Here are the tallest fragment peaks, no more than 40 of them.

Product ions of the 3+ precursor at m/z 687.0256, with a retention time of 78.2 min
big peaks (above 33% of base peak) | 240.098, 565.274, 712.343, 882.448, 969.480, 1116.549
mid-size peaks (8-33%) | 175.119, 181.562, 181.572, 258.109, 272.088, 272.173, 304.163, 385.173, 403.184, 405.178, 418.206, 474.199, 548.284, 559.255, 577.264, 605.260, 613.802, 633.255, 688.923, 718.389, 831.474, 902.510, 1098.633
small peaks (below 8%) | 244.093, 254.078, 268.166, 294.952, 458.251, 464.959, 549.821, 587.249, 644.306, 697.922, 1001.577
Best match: DSSIIMANEPVAIK[+42.0106]FEPR
Probability correct: 99%
Elemental formula: C91H147N23O29S; Theoretical neutral mass: 2058.0456 Da; Intensity explained: 24%; Bonds covered: 9 of 17; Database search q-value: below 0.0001; Species: Saccharomyces cerevisiae; Residues whose order the peaks leave open: D1-I4, I5-E9, F15-E16
Fragment annotation: y9 (1098.63); y7 (902.51); y1 (175.12); y5 (718.39); y6 (831.47); y2 (272.17); y4 (548.28); b3-H2O (272.09); b4-H2O (385.17); b4 (403.18); y8 (1001.58); y9++ (549.82); int. PVA (268.17)

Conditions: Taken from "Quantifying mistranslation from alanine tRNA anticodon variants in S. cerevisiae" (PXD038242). Organism(s): Saccharomyces cerevisiae. Protein digestion was performed with trypsin. Fragmentation: HCD; instrument: Orbitrap Eclipse.